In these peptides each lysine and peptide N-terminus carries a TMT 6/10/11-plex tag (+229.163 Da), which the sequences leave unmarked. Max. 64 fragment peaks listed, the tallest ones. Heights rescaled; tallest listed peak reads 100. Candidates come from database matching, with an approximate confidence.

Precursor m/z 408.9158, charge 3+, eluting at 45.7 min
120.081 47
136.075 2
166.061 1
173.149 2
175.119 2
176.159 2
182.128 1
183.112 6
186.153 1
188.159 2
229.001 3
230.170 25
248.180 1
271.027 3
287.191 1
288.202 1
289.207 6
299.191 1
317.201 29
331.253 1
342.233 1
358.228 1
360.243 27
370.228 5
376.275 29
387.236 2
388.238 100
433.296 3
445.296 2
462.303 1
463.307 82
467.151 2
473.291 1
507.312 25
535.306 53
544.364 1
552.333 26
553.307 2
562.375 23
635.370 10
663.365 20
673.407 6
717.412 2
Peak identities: 376.275: y1, 463.307: y2, 562.375: y3, 317.201: b1, 388.238: b2, 535.306: b3, 663.365: b4, 445.296: y2-H2O, 544.364: y3-H2O, 673.407: y4-NH3, 370.228: b2-H2O, 289.207: a1, 360.243: a2, 507.312: a3, 635.370: a4, 120.081: imm F, 230.170: whole tag
Peptide: SAFQVSK
Confidence: very high
Chemical formula: C50[13C]8H95N11[15N]2O15
Calculated monoisotopic mass: 1223.7280 Da
Mass error: -2.0 ppm
Explained intensity: 87%
Bond coverage: 6 of 6
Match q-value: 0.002
Organism: Drosophila melanogaster
Precursor neutral mass: 1223.726 Da
Order not fixed by the main ion series: none

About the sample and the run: Species of origin: Drosophila melanogaster. Recorded for this sample: run type: fraction series; strain: w1118; material: thorax (skeletal muscle), male; mixed conditions: age 1 week and 8 weeks; fraction: 3. The proteins had been digested by trypsin. Instrument: Orbitrap Fusion (fragmentation by HCD).